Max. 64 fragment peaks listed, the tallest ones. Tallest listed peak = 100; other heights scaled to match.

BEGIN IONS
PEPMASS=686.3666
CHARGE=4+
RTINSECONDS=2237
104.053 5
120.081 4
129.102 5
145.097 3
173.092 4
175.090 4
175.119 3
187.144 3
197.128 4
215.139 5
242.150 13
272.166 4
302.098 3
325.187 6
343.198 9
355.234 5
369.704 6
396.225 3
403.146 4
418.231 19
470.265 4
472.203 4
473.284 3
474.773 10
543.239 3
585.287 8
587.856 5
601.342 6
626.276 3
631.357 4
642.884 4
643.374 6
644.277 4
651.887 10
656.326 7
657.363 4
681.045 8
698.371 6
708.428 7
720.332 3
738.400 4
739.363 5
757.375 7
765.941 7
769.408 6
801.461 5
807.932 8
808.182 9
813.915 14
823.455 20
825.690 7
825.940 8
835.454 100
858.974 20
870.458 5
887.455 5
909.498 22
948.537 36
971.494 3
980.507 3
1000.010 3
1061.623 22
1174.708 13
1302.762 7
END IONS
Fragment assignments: y1 +R (175.119), y13 2+ (813.915), y14 2+ +F (887.455), y16 2+ +PA (971.494), b5 (631.357), b7 +LG (801.461), b17 2+ (1000.010), immonium F (120.081)
Best hit: TRPYILGPAFPEEREEIVLNGWR, probability 0.90
Modified residues: none | Calculated monoisotopic mass: 2741.4289 Da | Intensity explained: 7% | Cleavages seen: 6 of 22 | From protein: Alanine racemase (Amuc_2011, B2UP50) | Protein's organism: Akkermansia muciniphila | Precursor neutral mass: 2741.437 Da | Residues the ladder does not order: T1-I5, L6-G7, P8-A9, P11-I17, V18-W22

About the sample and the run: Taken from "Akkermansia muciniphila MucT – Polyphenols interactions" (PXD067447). This one is from Akkermansia muciniphila ATCC BAA-835. Sample conditions: strain: MucT (ATCC BAA-835); material: cells; medium: basal medium; treatment: vehicle control; time: 12 h. The digestion used trypsin. Acquisition: HCD on Orbitrap Exploris 480.